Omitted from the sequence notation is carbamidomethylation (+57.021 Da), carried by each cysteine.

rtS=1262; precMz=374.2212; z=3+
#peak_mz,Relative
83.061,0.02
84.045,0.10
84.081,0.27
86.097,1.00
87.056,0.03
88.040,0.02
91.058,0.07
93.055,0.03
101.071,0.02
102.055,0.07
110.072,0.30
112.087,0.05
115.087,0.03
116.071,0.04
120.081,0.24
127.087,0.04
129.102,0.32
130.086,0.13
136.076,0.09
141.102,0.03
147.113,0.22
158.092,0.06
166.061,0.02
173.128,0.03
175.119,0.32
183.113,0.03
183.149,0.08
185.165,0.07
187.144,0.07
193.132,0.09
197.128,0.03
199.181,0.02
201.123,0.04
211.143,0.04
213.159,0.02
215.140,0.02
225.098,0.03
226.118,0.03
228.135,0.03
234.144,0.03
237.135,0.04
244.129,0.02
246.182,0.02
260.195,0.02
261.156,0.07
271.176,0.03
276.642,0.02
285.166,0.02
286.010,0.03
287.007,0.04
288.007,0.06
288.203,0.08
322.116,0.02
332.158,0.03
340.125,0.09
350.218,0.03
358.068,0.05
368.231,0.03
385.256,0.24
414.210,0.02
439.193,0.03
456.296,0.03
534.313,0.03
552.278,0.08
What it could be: {"IVHSDLAPIR": 0.99}
Modifications: none
Monoisotopic mass: 1119.6400 Da
Mass error: +1.5 ppm
Share of listed intensity explained: 53%
Bond coverage: 7 of 9
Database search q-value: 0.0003
Residues the ladder does not order: I1-V2, S4-D5
Annotation: immonium L/I 86.097, immonium D 88.040, immonium H 110.072, immonium R-NH3 112.087, y1-NH3 158.092, y1 175.119, internal PI-CO 183.149, a2 185.165, y3^2 193.132, internal PI 211.143, b2 213.159, internal HS 225.098, internal VH 237.135, y2-NH3 271.176, b5^2 276.642, y2 288.203, internal HSD-H2O 322.116, internal HSD 340.125, b3 350.218, y3-NH3 368.231, y3 385.256, internal VHSD 439.193, y4 456.296, b5 552.278

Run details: The digesting enzyme was trypsin. Fragmented using HCD.